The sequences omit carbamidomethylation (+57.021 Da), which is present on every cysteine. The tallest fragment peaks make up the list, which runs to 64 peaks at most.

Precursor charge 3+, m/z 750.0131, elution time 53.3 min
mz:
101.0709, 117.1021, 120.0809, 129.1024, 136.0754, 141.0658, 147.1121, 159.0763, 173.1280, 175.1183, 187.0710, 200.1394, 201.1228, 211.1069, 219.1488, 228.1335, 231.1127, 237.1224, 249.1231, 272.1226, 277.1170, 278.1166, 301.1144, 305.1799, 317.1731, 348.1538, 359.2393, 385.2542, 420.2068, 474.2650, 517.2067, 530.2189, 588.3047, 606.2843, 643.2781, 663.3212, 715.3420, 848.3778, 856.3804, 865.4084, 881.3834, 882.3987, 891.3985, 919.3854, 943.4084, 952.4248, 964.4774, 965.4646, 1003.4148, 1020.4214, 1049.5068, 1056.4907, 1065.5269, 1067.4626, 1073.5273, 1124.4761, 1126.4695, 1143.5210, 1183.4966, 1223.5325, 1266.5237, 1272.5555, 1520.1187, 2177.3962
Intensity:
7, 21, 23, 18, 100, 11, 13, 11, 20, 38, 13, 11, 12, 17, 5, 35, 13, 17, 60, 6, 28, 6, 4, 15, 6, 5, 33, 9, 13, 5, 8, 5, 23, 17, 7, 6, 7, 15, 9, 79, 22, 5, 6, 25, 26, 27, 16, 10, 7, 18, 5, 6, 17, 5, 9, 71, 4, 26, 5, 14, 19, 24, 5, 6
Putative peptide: ADDANRFETYTVNYNDALR
How sure: almost certain, 99%
Modified residues: none | Elemental formula: C96H142N28O35 | Calculated monoisotopic mass: 2247.0192 Da | Precursor mass error: -0.8 ppm | Bonds covered: 11 of 18 | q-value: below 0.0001 | Residues whose order the peaks leave open: A1-D2, D3-R6, F7-E8, N13-Y14, A17-L18
Ion assignments:
F immonium: 120.08
Y immonium: 136.08
a(2): 159.08
internal TV-CO: 173.13
y(1): 175.12
b(2): 187.07
internal TV: 201.12
internal DAN: 301.11
y(3): 359.24
y(4): 474.27
y(5): 588.30
y(10)-NH3 2+: 606.28
b(6): 643.28
y(7)-NH3: 848.38
y(7): 865.41
b(8): 919.39
y(8): 964.48
y(16)-NH3 2+: 965.46
b(9)-NH3: 1003.41
b(9): 1020.42
y(9): 1065.53
b(10): 1183.50
b(11)-H2O: 1266.52
Likely also present: EFVGDAMSQMTQR, 2+, precursor 750.33. Ions: b(2) 277.12, y(5) 663.32, y(8) 952.42, y(9) 1067.46, y(10) 1124.48

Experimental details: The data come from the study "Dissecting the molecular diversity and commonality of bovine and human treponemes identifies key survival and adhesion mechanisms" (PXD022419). Recorded for this sample: material: cell pellet. The peptides result from digestion with trypsin. MS instrument: Q Exactive.